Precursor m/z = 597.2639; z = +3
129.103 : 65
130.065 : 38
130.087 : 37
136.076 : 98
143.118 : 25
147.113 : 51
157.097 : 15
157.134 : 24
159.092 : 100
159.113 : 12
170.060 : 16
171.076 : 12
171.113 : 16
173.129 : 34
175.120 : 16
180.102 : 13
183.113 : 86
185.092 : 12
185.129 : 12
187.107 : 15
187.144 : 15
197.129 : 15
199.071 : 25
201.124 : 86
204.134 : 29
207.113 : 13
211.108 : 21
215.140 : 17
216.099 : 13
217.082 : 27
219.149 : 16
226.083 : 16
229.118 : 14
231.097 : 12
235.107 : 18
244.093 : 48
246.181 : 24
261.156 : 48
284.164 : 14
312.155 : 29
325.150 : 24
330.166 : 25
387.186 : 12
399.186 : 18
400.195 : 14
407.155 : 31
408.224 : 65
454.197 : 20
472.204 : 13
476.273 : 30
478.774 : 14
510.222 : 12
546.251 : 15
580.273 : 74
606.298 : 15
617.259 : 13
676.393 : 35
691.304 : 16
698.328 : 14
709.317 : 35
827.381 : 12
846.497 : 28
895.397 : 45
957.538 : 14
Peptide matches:
#1 EVNEYLM[Oxidation]WEGDFGGK | almost certain
Mods: oxidation on M7
Elemental formula: C80H112N18O27S
Error: +1.9 ppm
Matched intensity: 55%
Bonds covered: 8 of 14
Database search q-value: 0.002
Protein's organism: Caenorhabditis elegans
Measured neutral mass: 1788.770 Da
Order not shown by the fragments: E1-V2, N3-E4, Y5-W8, G10-D11
Fragment assignments: y1-H2O at 129.103; y1-NH3 at 130.087; immonium Y at 136.076; y1 at 147.113; immonium W at 159.092; y2-NH3 at 187.107; a2 at 201.124; y2 at 204.134; b2-H2O at 211.108; internal NE-CO at 216.099; internal NE-H2O at 226.083; b2 at 229.118; internal NE at 244.093; y3 at 261.156; b3-H2O at 325.150; internal NEY at 407.155; y4 at 408.224; b4-H2O at 454.197; b4 at 472.204; y6 at 580.273; b5-H2O at 617.259; y7-H2O at 691.304; y7 at 709.317; parent^2 at 895.397

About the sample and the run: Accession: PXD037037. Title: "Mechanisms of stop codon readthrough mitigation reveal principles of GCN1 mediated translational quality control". The study's record names Caenorhabditis elegans and Homo sapiens. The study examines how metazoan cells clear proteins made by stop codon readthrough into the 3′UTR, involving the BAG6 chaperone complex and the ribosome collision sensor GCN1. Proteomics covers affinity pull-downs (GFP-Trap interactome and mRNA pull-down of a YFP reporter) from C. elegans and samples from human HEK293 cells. Protease: trypsin. Instrument: Q Exactive HF; fragmentation: HCD.